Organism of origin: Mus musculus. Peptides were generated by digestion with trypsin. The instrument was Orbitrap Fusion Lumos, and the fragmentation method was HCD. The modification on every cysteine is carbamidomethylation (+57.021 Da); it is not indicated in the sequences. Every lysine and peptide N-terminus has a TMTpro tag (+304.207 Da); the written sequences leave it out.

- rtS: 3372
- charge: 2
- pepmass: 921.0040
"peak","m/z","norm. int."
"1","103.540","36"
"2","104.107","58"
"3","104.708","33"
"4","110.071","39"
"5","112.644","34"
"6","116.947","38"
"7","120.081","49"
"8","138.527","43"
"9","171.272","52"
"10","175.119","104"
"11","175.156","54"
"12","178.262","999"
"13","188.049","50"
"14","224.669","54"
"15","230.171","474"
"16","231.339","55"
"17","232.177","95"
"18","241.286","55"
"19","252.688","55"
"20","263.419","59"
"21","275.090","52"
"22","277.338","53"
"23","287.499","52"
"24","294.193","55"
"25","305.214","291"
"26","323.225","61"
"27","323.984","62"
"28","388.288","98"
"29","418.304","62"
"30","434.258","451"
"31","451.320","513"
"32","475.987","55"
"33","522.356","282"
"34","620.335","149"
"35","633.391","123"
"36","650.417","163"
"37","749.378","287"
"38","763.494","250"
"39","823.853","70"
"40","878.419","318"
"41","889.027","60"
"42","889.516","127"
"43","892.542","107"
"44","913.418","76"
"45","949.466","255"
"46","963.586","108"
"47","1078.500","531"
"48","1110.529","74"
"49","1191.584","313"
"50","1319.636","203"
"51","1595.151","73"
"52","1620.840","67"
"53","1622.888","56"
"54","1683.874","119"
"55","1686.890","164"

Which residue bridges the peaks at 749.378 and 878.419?
The residue matching the gap of 129.041 is glutamate (E), residue mass 129.043.

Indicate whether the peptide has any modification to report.
No modification to report.

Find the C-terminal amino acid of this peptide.
Lysine [K].

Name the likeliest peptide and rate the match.
EWEEAELQAK
Certainty: 99%
Next best: none

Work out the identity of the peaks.
  305.21 whole tag
  434.26 b_1+
  451.32 y_1+
  522.36 y_2+
  620.34 b_2+
  633.39 y_3-NH3+
  650.42 y_3+
  749.38 b_3+
  763.49 y_4+
  878.42 b_4+
  892.54 y_5+
  949.47 b_5+
  963.59 y_6+
  1078.50 b_6+
  1191.58 b_7+
  1319.64 b_8+